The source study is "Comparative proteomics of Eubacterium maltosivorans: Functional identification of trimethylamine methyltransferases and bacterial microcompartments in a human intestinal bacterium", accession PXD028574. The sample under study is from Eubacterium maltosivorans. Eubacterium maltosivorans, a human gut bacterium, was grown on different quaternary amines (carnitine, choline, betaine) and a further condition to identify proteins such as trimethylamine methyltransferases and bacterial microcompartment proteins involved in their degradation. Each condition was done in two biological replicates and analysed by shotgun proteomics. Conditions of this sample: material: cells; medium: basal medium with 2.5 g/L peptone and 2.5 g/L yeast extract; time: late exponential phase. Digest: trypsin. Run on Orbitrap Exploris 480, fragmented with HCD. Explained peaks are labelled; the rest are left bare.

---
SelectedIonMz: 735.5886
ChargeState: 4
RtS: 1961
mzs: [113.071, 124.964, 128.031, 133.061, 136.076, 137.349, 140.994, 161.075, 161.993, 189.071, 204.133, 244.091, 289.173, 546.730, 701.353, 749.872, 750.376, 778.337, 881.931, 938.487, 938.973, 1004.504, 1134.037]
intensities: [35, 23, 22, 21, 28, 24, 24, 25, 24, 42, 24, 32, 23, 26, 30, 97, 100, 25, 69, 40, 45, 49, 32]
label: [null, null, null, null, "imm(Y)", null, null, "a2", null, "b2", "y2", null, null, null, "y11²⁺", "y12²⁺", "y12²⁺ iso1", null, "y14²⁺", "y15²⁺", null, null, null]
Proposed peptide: GMIDQEDGSMITYPHYWESRLPEGK - probable
Mods: none | Chemical formula: C129H191N33O42S2 | Calculated monoisotopic mass: 2938.3266 Da | Mass error: -0.4 ppm | Organism: Eubacterium maltosivorans | Observed mass: 2938.325 Da | Order taken from the database: G1-M2, I3-M10, T12-Y13, H15-E23, G24-K25